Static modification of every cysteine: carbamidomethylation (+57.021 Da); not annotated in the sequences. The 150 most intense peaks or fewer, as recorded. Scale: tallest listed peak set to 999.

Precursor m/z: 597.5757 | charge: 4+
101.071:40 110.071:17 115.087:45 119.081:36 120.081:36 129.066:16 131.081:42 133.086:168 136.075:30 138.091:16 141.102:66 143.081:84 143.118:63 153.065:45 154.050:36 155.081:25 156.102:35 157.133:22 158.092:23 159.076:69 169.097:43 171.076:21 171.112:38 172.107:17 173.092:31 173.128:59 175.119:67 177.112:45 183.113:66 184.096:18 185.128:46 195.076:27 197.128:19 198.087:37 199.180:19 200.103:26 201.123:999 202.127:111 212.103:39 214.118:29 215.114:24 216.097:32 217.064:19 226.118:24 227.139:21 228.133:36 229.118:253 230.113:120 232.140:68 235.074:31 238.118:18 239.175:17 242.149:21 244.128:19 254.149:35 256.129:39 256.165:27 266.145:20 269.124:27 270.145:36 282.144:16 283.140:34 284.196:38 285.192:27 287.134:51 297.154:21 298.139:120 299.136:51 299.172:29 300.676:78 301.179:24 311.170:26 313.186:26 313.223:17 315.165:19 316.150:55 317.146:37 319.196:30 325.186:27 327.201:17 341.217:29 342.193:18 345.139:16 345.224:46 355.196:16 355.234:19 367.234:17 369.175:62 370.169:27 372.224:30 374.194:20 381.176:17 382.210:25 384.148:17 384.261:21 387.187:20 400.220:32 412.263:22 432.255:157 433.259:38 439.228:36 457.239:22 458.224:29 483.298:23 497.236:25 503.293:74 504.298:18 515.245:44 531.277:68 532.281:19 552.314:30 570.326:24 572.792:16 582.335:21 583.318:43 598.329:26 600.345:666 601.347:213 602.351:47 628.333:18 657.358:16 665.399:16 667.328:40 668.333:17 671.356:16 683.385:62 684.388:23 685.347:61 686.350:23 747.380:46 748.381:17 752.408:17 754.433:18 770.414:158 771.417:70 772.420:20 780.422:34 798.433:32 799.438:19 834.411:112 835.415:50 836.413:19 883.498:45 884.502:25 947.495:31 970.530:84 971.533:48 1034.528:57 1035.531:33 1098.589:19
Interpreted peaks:
101.071	immonium Q
115.087	int. AA-CO
129.066	int. AG
131.081	int. SA-CO
141.102	int. PA-CO
143.081	int. AA
143.118	int. GI-CO
155.081	int. AT-H2O
157.133	int. LA-CO
158.092	y1-NH3
159.076	int. SA
169.097	int. PA
171.112	int. GI
173.092	int. AT
175.119	y1
185.128	int. LA
198.087	int. QS-H2O
200.103	int. AAG
201.123	a2
202.127	a2 isotope
212.103	int. TQ-H2O
214.118	int. AAA
215.114	y2-NH3
216.097	int. QS
217.064	int. SM[Oxidation]-H2O
226.118	int. AAT-H2O
228.133	int. GIG
229.118	b2
230.113	int. TQ
232.140	y2
235.074	int. SM[Oxidation]
238.118	int. PAS-H2O
242.149	int. AGI
244.128	int. AAT
256.129	int. PAS
256.165	int. LAA
284.196	int. IGL
287.134	int. SAAG
298.139	b3-H2O
299.136	int. TQS-H2O
299.172	int. AGIG
300.676	y6++
301.179	y6++ isotope
313.186	int. AAGI
315.165	int. AAAT
316.150	b3
317.146	int. TQS
327.201	int. LAAA
341.217	int. GIGL
342.193	y7-CH4SO++
345.224	y3
355.234	int. GLLA
369.175	b4-H2O
374.194	y7++
387.187	b4
432.255	y4
433.259	y4 isotope
458.224	b5
497.236	b6-H2O
503.293	y5
504.298	y5 isotope
515.245	b6
572.792	y11-H2O++
582.335	y6-H2O
583.318	y6-NH3
600.345	y6
601.347	y6 isotope
602.351	y6 2nd isotope
628.333	b7
657.358	a8
683.385	y7-CH4SO
684.388	y7-CH4SO isotope
685.347	b8
686.350	b8 isotope
747.380	y7
748.381	y7 isotope
770.414	y8-CH4SO
771.417	y8-CH4SO isotope
772.420	y8-CH4SO 2nd isotope
780.422	b9-H2O
798.433	b9
799.438	b9 isotope
834.411	y8
835.415	y8 isotope
836.413	y8 2nd isotope
883.498	y9-CH4SO
884.502	y9-CH4SO isotope
947.495	y9
970.530	y10-CH4SO
971.533	y10-CH4SO isotope
1034.528	y10
1035.531	y10 isotope
1098.589	y11-CH4SO
Peptide: DLSAAGIGLLAAATQSLSM[Oxidation]PASLGR
How sure: 0.99
Not ruled out: nothing close
PTMs: oxidation on M19; Error: +8.8 ppm; Explained intensity: 78%; Bond coverage: 18 of 24; Protein's organism: Homo sapiens

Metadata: Species sampled: Homo sapiens. Protein cleavage by trypsin. MS2 fragmentation method: HCD.